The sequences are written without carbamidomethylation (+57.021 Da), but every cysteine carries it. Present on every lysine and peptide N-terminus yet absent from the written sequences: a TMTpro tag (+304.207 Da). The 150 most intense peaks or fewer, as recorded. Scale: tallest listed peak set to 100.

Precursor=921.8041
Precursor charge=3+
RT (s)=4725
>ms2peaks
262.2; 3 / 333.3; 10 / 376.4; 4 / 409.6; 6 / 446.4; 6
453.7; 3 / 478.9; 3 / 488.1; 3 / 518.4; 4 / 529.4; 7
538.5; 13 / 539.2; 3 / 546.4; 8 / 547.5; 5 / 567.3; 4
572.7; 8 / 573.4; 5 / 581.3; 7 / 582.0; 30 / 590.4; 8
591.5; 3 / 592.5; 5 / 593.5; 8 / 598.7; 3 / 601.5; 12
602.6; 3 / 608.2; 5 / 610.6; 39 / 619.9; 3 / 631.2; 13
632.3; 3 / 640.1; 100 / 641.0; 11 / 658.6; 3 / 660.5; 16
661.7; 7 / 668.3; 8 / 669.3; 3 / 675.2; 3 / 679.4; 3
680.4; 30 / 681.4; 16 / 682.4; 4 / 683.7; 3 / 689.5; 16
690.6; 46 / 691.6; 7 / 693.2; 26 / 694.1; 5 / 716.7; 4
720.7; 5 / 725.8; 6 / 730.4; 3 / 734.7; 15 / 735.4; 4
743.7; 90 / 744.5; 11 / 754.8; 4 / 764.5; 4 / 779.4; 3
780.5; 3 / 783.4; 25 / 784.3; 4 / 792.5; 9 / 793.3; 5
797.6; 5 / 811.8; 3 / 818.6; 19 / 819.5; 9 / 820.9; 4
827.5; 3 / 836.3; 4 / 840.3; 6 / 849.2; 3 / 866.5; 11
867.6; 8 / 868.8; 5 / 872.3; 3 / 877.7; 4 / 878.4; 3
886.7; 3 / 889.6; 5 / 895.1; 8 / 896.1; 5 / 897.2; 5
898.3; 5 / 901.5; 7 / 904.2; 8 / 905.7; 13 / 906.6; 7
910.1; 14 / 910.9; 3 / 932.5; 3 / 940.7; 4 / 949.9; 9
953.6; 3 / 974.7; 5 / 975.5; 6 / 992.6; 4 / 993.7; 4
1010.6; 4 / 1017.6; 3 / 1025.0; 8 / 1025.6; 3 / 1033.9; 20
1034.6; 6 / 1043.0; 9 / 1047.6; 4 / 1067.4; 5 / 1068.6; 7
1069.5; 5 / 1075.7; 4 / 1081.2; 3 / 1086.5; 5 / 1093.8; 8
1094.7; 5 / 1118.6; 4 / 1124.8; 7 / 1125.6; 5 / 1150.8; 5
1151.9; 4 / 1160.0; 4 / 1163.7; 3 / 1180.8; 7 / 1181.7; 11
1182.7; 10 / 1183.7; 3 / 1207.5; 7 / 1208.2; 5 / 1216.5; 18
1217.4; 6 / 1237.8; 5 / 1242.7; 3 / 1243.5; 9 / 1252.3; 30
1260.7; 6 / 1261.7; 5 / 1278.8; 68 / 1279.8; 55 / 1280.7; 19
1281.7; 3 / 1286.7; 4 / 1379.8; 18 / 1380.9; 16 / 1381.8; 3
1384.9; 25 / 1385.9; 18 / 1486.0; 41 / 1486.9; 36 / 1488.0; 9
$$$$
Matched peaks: 262.2 is y2, 333.3 is y3, 446.4 is y4, 593.5 is y5, 680.4 is y6, 866.5 is y8, 953.6 is y9, 1010.6 is y10, 1124.8 is y12, 1181.7 is y13, 1278.8 is y14, 640.1 is y14 2+, 1379.8 is y15, 690.6 is y15 2+, 376.4 is b1, 590.4 is b3, 689.5 is b4, 818.6 is b5, 905.7 is b6, 1093.8 is b8, 1180.8 is b9, 1237.8 is b10, 1384.9 is b11, 693.2 is b11 2+, 1486.0 is b12, 743.7 is b12 2+, 949.9 is b18 2+, 1043.0 is b20 2+, 1216.5 is b23 2+, 1033.9 is b20-H2O 2+, 681.4 is y6 isotope, 819.5 is b5 isotope, 867.6 is y8 isotope, 906.6 is b6 isotope, 1094.7 is b8 isotope, 1125.6 is y12 isotope, 1182.7 is y13 isotope, 1279.8 is y14 isotope, 1380.9 is y15 isotope, 1385.9 is b11 isotope, 1486.9 is b12 isotope
Peptide call: ATLVESSTSGFTPGGGGSSVSM(+15.99)IASR, 99%
Modified residues: oxidation on M22
From protein: Nuclear autoantigenic sperm protein (NASP, P49321)
Protein positions: 672-697
Residues whose order the peaks leave open: T2-L3, S7-T8, S19-V20, S25-R26

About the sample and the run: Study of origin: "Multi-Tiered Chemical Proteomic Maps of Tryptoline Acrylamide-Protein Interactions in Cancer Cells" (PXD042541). The origin of the sample is Homo sapiens. Sample details: strain: Ramos; material: cells. The protein sample was treated with trypsin for digestion. Peptide fragmentation: CID. Fragment m/z values are accurate only to about 0.5.